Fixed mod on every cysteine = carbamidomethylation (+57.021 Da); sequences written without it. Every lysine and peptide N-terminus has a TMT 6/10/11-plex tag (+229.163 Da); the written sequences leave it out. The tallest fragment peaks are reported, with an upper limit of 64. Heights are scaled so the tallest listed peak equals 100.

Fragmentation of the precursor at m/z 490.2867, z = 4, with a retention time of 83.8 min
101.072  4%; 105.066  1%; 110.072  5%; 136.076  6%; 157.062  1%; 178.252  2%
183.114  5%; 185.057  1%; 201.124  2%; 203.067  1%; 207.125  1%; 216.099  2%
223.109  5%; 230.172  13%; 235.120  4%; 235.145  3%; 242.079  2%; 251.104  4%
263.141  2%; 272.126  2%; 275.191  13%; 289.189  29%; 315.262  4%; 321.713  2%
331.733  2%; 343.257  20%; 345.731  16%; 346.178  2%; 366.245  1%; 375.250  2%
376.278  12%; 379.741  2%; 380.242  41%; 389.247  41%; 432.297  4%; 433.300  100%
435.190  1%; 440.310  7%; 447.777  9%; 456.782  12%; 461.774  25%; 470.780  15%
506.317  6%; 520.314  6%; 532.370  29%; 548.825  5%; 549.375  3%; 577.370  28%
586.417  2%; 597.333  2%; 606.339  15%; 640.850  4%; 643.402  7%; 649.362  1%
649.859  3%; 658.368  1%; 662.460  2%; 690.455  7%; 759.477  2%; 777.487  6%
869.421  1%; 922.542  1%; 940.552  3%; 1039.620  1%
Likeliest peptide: IPHLSYVGDSQVGK, 0.99
Theoretical neutral mass: 1957.1039 Da | Precursor mass error: +7.1 ppm | Matched intensity: 88% | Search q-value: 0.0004
Peaks accounted for: 376.278 y1, 433.300 y2, 532.370 y3, 343.257 b1, 440.310 b2, 577.370 b3, 289.189 b3^2+, 690.455 b4, 345.731 b4^2+, 777.487 b5, 389.247 b5^2+, 940.552 b6, 470.780 b6^2+, 1039.620 b7, 520.314 b7^2+, 548.825 b8^2+, 606.339 b9^2+, 649.859 b10^2+, 643.402 y4-NH3, 759.477 b5-H2O, 380.242 b5-H2O^2+, 922.542 b6-H2O, 461.774 b6-H2O^2+, 597.333 b9-H2O^2+, 640.850 b10-H2O^2+, 315.262 a1, 549.375 a3, 662.460 a4, 183.114 internal LS-H2O, 185.057 internal DS-H2O, 201.124 internal LS, 203.067 internal DS, 207.125 internal PH-CO, 216.099 internal SQ, 223.109 internal SY-CO, 235.120 internal PH, 235.145 internal YV-CO, 251.104 internal SY, 263.141 internal YV, 272.126 internal VGD, 435.190 internal YVGD, 101.072 Imm-Q, 110.072 Imm-H, 136.076 Imm-Y, 230.172 tag ion

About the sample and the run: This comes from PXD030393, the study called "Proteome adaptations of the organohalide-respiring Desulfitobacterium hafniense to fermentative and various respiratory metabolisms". The analysed material came from Desulfitobacterium hafniense DCB-2. Recorded for this sample: strain: DCB-2; material: cells; extract: OFF-Gel peptide fraction; fraction: 09. The digestion used trypsin. Instrument and fragmentation method: Orbitrap Fusion Lumos, HCD.